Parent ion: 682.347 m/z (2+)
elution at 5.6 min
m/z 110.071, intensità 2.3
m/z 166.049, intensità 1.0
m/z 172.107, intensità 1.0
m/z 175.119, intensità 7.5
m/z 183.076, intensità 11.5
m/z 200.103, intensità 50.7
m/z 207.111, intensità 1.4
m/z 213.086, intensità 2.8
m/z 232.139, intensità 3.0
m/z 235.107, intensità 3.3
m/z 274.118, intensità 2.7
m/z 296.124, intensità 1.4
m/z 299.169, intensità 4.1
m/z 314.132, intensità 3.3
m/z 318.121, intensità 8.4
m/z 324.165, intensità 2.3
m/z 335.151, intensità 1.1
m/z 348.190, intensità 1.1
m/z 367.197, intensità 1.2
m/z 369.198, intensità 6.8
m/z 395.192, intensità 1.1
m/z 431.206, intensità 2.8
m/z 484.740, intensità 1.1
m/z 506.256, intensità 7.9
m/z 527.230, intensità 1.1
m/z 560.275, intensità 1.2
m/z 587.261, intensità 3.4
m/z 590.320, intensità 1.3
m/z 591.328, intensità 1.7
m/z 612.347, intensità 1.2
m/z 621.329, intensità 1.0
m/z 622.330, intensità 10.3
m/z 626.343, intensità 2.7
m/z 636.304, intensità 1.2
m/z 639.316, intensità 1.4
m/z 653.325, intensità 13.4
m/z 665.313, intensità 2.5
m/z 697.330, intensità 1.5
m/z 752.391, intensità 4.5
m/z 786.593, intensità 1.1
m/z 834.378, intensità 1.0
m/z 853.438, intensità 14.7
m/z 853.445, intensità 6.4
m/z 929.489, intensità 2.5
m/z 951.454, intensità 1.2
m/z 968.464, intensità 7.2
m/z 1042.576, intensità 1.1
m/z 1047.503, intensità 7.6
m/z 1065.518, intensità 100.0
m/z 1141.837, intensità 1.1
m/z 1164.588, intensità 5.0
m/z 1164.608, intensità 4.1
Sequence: AQVPDTVFHHGR
Chance of being right: 0.99
Next best: none
Modified residues: none
Chemical formula: C60H90N20O17
Monoisotopic mass: 1362.6793 Da
Matched intensity: 76%
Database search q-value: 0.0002
Measured neutral mass: 1362.679 Da
Order not shown by the fragments: A1-Q2
Fragment assignments: 110.071 H immonium; 172.107 a2; 175.119 y1; 183.076 b2-NH3; 200.103 b2; 213.086 PD internal; 232.139 y2; 296.124 PDT-H2O internal; 299.169 b3; 314.132 PDT internal; 348.190 TVF internal; 369.198 y3; 484.740 y8++; 506.256 y4; 636.304 y5-NH3; 653.325 y5; 697.330 PDTVFH internal; 752.391 y6; 853.445 y7; 968.464 y8; 1047.503 y9-H2O; 1065.518 y9; 1164.588 y10

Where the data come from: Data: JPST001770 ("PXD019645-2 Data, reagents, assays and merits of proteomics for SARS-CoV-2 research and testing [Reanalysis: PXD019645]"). Digestion of the proteins employed trypsin. The spectra were recorded on Orbitrap Fusion Lumos.